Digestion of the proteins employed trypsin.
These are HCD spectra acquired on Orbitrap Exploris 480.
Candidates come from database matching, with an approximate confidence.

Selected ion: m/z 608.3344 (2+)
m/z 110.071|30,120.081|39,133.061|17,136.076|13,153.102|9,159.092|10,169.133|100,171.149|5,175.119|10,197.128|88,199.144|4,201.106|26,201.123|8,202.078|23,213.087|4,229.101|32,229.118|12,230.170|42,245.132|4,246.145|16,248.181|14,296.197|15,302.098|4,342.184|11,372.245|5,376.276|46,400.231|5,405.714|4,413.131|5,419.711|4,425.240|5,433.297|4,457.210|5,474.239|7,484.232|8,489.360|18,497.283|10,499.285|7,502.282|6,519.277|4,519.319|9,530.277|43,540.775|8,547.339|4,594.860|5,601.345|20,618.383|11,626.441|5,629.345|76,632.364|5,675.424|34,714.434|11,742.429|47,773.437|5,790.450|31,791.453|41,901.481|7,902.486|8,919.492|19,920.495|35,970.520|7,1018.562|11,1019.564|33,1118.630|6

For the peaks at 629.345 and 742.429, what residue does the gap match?
The two peaks differ by 113.084; this matches leucine or isoleucine (L/I), residue mass 113.084.

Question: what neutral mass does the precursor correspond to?
With 1.00728 as the proton mass, (m/z − 1.00728) × 2 = 1214.654 Da.

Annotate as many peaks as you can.
133.06 [y1] | 246.15 [y2] | 474.24 [y4] | 530.28 [b3] | 629.35 [b4] | 742.43 [b5] | 970.52 [b7] | 229.12 [y2-NH3] | 457.21 [y4-NH3] | 502.28 [a3] | 714.43 [a5] | 342.18 [IPM internal] | 230.17 [whole tag]

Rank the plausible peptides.
[+229.1629]-DGQVIPMLN (98%)

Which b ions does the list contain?
b3, b4, b5 and b7.

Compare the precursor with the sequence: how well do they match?
Referenced to the computed m/z of 608.3339, the error is +0.9 ppm.